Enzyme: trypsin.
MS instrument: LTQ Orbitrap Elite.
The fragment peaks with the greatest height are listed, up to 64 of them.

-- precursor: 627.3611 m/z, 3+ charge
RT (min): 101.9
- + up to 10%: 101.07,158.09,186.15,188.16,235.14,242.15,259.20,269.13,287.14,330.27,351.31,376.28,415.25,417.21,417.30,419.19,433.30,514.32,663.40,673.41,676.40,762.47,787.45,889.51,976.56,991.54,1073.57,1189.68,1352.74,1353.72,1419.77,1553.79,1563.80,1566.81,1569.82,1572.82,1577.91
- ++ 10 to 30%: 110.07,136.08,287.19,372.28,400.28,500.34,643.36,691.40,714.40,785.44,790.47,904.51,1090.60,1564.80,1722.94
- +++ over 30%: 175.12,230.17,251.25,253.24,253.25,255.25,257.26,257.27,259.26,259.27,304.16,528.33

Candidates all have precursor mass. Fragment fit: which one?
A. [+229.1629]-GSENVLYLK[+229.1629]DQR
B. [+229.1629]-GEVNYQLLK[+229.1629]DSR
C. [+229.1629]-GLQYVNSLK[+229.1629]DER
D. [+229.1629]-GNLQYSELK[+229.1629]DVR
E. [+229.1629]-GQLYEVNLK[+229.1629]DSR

Choice C ([+229.1629]-GLQYVNSLK[+229.1629]DER). Count the b and y ions that match: 3 for A, 2 for B, 14 for C, 3 for D and 7 for E.

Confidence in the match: 99%
Peak identities: y2 (304.16), cleaved tag (230.17), b3 (528.33), y1 (175.12), b4 (691.40), imm. Y (136.08), b2 (400.28), a2 (372.28), b1 (287.19), y7 (1090.60), a3 (500.34), b6 (904.51), b5 (790.47), a4 (663.40), y9 (1352.74), y2-NH3 (287.14), y8 (1189.68), b7 (991.54), a5 (762.47), y1-NH3 (158.09), y7-NH3 (1073.57), a1 (259.20), imm. Q (101.07), internal SLK[+229.1629]D (673.41), y3 (419.19), y6 (976.56)